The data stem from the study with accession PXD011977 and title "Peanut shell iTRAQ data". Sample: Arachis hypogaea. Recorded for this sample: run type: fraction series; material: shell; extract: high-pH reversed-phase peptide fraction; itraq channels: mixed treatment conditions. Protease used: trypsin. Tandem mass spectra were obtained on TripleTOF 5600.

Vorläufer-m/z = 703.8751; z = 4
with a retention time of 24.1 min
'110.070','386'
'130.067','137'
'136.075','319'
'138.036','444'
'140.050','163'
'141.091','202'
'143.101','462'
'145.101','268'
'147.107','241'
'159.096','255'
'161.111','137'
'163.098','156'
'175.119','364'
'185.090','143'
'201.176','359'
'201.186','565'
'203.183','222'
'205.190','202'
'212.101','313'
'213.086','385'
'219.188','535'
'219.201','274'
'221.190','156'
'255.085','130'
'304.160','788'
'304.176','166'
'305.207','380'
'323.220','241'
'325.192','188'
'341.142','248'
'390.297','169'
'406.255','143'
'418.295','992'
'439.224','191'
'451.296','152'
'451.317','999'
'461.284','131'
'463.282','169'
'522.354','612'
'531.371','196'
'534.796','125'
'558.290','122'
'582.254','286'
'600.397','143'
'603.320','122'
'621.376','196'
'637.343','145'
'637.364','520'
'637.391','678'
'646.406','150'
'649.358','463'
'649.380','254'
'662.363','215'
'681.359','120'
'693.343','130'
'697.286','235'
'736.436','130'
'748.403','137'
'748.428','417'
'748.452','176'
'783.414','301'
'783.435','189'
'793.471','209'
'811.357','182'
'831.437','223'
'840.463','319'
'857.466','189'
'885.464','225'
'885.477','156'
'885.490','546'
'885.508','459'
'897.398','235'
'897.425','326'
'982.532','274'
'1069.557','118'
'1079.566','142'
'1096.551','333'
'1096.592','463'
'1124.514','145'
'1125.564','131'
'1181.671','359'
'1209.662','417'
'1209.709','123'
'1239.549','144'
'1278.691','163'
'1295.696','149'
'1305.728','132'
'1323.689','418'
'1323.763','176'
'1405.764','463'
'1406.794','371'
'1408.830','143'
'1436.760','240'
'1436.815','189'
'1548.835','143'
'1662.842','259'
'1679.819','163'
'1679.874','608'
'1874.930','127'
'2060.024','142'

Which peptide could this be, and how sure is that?
(itraq8)-TGWVHPNINLENPDQGVDAK(itraq8) (near certain, 99%)

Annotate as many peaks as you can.
451.317 [y(1)]; 522.354 [y(2)]; 637.391 [y(3)]; 793.471 [y(5)]; 406.255 [b(1)]; 463.282 [b(2)]; 649.358 [b(3)]; 748.428 [b(4)]; 885.490 [b(5)]; 982.532 [b(6)]; 1096.592 [b(7)]; 1209.662 [b(8)]; 1323.689 [b(9)]; 662.363 [b(9)++]; 1436.815 [b(10)]; 783.414 [b(11)++]; 1679.874 [b(12)]; 1079.566 [b(7)-NH3]; 1548.835 [b(11)-NH3]; 1662.842 [b(12)-NH3]; 831.437 [b(12)-H2O++]; 1874.930 [b(14)-NH3]; 2060.024 [b(16)-NH3]; 621.376 [a(3)]; 1181.671 [a(8)]; 341.142 [int(ENP)]; 681.359 [int(PNINLE)]; 110.070 [H immonium]